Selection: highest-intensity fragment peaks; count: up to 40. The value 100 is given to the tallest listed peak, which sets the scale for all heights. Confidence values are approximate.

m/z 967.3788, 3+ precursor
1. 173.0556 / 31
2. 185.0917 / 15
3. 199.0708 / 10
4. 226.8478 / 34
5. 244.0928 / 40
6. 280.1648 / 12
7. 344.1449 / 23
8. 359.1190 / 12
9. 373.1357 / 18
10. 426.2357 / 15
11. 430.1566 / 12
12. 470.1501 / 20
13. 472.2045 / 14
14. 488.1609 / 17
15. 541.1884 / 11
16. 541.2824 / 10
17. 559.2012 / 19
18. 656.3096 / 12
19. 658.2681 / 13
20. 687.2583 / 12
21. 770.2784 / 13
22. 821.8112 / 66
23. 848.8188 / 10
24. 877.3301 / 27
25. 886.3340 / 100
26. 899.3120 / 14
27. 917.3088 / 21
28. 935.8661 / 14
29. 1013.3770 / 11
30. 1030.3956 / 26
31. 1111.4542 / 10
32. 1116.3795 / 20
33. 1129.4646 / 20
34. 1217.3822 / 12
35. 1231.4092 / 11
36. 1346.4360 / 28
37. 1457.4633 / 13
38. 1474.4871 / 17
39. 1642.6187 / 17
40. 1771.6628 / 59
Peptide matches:
* DGAEDAQDDLVPSIQDDGC(cam)ESGAC(gsh)K (prob. 85%)
* other (prob. 15%)
PTMs: carbamidomethylation on C19 and glutathionylation on C24
Elemental formula: C111H174N32O53S3
Precursor mass error: +2.7 ppm
Explained intensity: 77%
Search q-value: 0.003
Species: Escherichia coli
Measured neutral mass: 2899.115 Da
Stretches of unproven order: D1-G2, P12-I14, G18-C19, S21-K25
Marked peaks: y(5)+ 770.2784 | y(6)+ +E 899.3120 | y(8)+ +GC(cam) 1116.3795 | y(9)+ +D 1231.4092 | y(10)+ +D 1346.4360 | y(11)+ +Q 1474.4871 | y(14)+ +PSI 1771.6628 | y(14)++ 886.3340 | y(15)++ +V 935.8661 | b(2)+ +DG 173.0556 | b(3)+ +A 244.0928 | b(4)+ +E 373.1357 | b(5)+ +D 488.1609 | b(6)+ +A 559.2012 | b(7)+ +Q 687.2583 | b(9)+ +DD 917.3088 | b(10)+ +L 1030.3956 | b(11)+ +V 1129.4646 | y(11)-NH3+ 1457.4633 | y(14)-H2O++ 877.3301 | b(5)-H2O+ 470.1501 | b(6)-H2O+ 541.1884 | b(10)-NH3+ 1013.3770 | b(11)-H2O+ 1111.4542 | int. PS 185.0917 | int. DDL 344.1449 | int. QDD 359.1190 | int. PSIQ 426.2357 | int. DAQD 430.1566 | int. QDDL 472.2045

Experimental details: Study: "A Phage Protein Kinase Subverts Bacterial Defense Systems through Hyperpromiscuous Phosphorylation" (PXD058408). Sample: Escherichia coli. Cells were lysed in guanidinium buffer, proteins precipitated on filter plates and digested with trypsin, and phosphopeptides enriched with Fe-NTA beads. Recorded for this sample: material: cells. enzyme=trypsin. Precursors were fragmented using HCD.